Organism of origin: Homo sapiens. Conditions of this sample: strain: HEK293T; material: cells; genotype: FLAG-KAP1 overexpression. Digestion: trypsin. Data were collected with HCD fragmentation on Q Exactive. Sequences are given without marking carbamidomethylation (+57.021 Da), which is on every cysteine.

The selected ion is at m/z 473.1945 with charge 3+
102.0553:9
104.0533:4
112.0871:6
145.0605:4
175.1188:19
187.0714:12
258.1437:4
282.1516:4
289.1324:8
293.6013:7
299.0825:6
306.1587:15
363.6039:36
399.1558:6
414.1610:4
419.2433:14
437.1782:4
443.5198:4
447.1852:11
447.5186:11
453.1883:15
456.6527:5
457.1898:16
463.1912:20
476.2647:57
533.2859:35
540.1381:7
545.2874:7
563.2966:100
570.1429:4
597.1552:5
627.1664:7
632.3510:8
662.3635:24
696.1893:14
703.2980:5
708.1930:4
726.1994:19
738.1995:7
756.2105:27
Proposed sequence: SRSGEGEVSGLMR + an iron(III) ion in place of three protons (+52.911 Da) (site open) [fairly high]
Protein's organism: Homo sapiens
Measured neutral mass: 1416.562 Da
Explained peaks:
102.0553:9 [E immonium]
104.0533:4 [M immonium]
112.0871:6 [R-NH3 immonium]
145.0605:4 [internal-SG]
175.1188:19 [y(1)]
187.0714:12 [internal-GE]
258.1437:4 [internal-SGL]
282.1516:4 [y(5)²⁺]
289.1324:8 [y(2)-NH3]
293.6013:7 [n/a]
299.0825:6 [n/a]
306.1587:15 [y(2)]
363.6039:36 [n/a]
399.1558:6 [n/a]
414.1610:4 [n/a]
419.2433:14 [y(3)]
437.1782:4 [n/a]
443.5198:4 [n/a]
447.1852:11 [n/a]
447.5186:11 [n/a]
453.1883:15 [n/a]
456.6527:5 [n/a]
457.1898:16 [n/a]
463.1912:20 [n/a]
476.2647:57 [y(4)]
533.2859:35 [n/a]
540.1381:7 [n/a]
545.2874:7 [y(5)-H2O]
563.2966:100 [y(5)]
570.1429:4 [b(5)]
597.1552:5 [n/a]
627.1664:7 [b(6)]
632.3510:8 [n/a]
662.3635:24 [y(6)]
696.1893:14 [n/a]
703.2980:5 [n/a]
708.1930:4 [n/a]
726.1994:19 [n/a]
738.1995:7 [b(7)-H2O]
756.2105:27 [b(7)]